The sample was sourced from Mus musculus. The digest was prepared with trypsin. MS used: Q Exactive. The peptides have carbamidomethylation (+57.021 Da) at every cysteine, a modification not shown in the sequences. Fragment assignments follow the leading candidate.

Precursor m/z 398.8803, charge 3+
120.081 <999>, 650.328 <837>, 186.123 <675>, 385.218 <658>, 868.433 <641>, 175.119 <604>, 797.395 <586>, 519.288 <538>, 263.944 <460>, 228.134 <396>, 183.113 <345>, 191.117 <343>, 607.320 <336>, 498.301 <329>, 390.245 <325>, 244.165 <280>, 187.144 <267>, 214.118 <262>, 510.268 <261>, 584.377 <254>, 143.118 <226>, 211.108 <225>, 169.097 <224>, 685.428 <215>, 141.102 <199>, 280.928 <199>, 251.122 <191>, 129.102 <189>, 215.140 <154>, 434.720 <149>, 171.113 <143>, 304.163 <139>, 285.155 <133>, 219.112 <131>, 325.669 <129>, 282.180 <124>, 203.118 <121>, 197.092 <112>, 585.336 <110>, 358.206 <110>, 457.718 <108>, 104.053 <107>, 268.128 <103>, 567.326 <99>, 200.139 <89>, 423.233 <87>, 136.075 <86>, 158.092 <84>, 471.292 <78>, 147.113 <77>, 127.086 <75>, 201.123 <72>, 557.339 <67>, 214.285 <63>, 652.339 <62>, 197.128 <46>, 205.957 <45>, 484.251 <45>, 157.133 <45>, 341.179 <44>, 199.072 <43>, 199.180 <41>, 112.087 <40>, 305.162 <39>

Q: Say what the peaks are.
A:
| m/z | ion |
|---|---|
| 175.119 | y1 |
| 390.245 | y3 |
| 519.288 | y4 |
| 650.328 | y5 |
| 325.669 | y5^2 |
| 797.395 | y6 |
| 868.433 | y7 |
| 434.720 | y7^2 |
| 484.251 | y8^2 |
| 228.134 | b2 |
| 158.092 | y1-NH3 |
| 211.108 | b2-NH3 |
| 200.139 | a2 |
| 143.118 | internal-VA-CO |
| 171.113 | internal-VA |
| 186.123 | internal-NV-CO |
| 191.117 | internal-AF-CO |
| 214.118 | internal-NV |
| 219.112 | internal-AF |
| 285.155 | internal-NVA |
| 104.053 | imm(M) |
| 112.087 | imm(R-NH3) |
| 120.081 | imm(F) |

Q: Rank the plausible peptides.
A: LNVAFMESKR
P(correct): 0.99

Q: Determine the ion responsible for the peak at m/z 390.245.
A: The signal at m/z 390.245 corresponds to y3, namely the last 3 residues (SKR), charge 1+.

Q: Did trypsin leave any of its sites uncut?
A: After K9; 1 in total.